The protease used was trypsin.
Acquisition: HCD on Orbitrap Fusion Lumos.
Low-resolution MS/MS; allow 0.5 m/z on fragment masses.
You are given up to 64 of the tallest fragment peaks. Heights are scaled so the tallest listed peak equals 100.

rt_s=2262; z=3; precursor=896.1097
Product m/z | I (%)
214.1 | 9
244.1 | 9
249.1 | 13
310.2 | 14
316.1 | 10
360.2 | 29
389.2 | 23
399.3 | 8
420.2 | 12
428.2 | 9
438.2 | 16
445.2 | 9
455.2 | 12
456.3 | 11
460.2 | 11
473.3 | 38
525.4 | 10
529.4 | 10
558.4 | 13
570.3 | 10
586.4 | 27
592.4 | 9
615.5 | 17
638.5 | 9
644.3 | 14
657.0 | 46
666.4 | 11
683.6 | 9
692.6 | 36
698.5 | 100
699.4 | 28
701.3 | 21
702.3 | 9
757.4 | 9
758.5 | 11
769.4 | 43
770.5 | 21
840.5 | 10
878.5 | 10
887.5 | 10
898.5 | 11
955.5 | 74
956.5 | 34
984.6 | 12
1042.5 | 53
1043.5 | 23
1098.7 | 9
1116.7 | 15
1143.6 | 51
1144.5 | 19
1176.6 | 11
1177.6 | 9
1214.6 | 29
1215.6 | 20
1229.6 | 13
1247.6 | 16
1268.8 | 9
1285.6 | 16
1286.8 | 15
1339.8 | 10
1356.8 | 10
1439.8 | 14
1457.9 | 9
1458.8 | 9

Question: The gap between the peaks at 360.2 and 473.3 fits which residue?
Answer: With a residue mass of 113.1, leucine or isoleucine (L/I) matches the gap of 113.1.

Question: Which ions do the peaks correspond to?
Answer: y(2) +YK (310.2) | y(3) +Q (438.2) | y(5) +PY (698.5) | y(6) +A (769.4) | y(7) +E (898.5) | y(8) +G (955.5) | y(9) +S (1042.5) | y(10) +T (1143.6) | y(11) +A (1214.6) | y(12) +A (1285.6) | y(13) +A (1356.8) | b(4) (360.2) | b(5) +I (473.3) | b(6) +I (586.4) | b(11) (1116.7) | b(12) +L (1229.6) | b(3)-H2O (214.1) | b(5)-H2O (455.2) | b(13)-H2O++ (657.0) | b(14)-H2O++ (692.6) | b(7) or b(14)++ (701.3) | b(10)-H2O or y(19)-H2O++ (984.6) | b(11)-H2O or y(21)-H2O++ (1098.7) | y(5) 13C (699.4) | y(8) 13C (956.5) | y(10) 13C (1144.5) | y(11) 13C (1215.6) | y(12) 13C (1286.8)

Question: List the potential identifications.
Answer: SSGQIIDSTINLTAAATSGEAPYQYK
Confidence: 99%
Also possible: n/a

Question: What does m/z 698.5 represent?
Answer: mz=698.5; ion=y(5); description=the last 5 residues (PYQYK), charge 1+